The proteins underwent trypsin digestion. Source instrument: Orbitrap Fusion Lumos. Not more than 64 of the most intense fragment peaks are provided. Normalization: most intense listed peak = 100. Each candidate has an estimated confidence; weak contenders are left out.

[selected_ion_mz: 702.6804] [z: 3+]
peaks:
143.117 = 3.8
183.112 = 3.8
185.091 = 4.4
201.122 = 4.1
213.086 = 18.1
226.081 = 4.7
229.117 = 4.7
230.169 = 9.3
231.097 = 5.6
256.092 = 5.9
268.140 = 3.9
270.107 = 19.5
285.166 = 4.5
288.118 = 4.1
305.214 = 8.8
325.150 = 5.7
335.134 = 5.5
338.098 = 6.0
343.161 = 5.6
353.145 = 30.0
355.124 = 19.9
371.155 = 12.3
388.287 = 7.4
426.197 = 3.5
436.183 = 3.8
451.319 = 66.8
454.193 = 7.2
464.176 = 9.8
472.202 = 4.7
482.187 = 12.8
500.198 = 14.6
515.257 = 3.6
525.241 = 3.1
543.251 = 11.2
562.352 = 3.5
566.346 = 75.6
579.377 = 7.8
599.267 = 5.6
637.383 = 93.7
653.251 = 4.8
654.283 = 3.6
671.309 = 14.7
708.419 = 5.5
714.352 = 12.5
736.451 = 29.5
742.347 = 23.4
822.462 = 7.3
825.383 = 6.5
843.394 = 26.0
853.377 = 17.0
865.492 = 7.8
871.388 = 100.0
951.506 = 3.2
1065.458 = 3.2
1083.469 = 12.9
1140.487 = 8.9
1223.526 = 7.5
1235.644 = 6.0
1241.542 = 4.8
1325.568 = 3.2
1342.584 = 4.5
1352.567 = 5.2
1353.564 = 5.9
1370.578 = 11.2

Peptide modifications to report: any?
Yes, specifically a TMTpro tag on K16.

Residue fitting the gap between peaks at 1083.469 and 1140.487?
Spacing 57.018 -> glycine (G), residue mass 57.021.

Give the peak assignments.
{"internal-PD-CO": 185.091, "internal-EV-CO": 201.122, "internal-PD": 213.086, "internal-EV": 229.117, "internal-TE": 231.097, "b2-NH3": 268.140, "internal-PDG": 270.107, "b2": 285.166, "internal-GTE": 288.118, "tag ion": 305.214, "internal-PDGT": 371.155, "internal-QAEP": 426.197, "y1": 451.319, "internal-PDGTE": 500.198, "a4": 515.257, "b4-H2O": 525.241, "b4": 543.251, "y2": 566.346, "internal-PDGTEV": 599.267, "y3": 637.383, "b5-NH3": 654.283, "b5": 671.309, "a6": 714.352, "y4": 736.451, "b6": 742.347, "a7": 843.394, "b7-H2O": 853.377, "y5": 865.492, "b7": 871.388, "b9-H2O": 1065.458, "b9": 1083.469, "b10": 1140.487, "b11-H2O": 1223.526, "y9": 1235.644, "b11": 1241.542, "a12": 1342.584, "b12-H2O": 1352.567, "b12-NH3": 1353.564, "b12": 1370.578}

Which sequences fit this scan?
QREEQAEPDGTEVADK(tmtpro) (0.99)

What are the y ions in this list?
y1, y2, y3, y4, y5 and y9.